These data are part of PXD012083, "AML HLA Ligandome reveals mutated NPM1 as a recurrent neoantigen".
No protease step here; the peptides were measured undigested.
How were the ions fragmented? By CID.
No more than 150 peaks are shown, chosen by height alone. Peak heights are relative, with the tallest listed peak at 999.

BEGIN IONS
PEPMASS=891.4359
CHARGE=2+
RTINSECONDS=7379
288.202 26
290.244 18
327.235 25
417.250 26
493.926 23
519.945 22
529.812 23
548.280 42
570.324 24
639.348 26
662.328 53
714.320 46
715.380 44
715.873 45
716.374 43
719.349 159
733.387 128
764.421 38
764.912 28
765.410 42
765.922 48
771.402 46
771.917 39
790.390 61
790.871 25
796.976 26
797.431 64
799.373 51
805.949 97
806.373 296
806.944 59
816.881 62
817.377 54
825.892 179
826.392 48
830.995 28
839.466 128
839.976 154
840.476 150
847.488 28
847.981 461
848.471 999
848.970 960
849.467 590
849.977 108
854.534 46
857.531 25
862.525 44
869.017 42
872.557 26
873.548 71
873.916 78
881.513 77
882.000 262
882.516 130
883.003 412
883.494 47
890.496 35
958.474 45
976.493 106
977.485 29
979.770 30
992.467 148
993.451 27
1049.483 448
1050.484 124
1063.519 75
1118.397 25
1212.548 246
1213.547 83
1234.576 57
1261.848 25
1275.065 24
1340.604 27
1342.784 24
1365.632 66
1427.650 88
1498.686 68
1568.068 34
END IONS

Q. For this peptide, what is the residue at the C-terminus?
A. Leucine or isoleucine, i.e. L/I.

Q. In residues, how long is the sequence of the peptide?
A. It has 16 residues.

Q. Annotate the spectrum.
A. 288.202: y2 | 417.250: y3 | 548.280: y4 | 662.328: y5 | 719.349: y6 | 806.373: y7 | 992.467: y8 | 1049.483: y9 | 1212.548: y10 | 1340.604: y11 | 1427.650: y12 | 714.320: y12++ | 1498.686: y13 | 799.373: y14++ | 570.324: b6 | 733.387: b7 | 976.493: b9 | 1063.519: b10 | 1234.576: b12 | 1365.632: b13 | 825.892: b15++ | 790.871: y14-NH3++ | 715.380: b7-H2O | 958.474: b9-H2O | 816.881: b15-H2O++ | 817.377: b15-H2O++ isotope | 826.392: b15++ isotope | 1050.484: y9 isotope | 1213.547: y10 isotope

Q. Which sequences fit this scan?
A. ALVASQYGWSGNMERI - 0.99

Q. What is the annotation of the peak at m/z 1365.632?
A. The signal at m/z 1365.632 is annotated b13: the first 13 residues (ALVASQYGWSGNM), charge 1+.

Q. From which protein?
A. Putative endoplasmin-like protein (HSP90B2P, Q58FF3), residues 285 to 300 (shared; other genes: 1).

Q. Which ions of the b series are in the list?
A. b6, b7, b9, b10, b12, b13 and b15.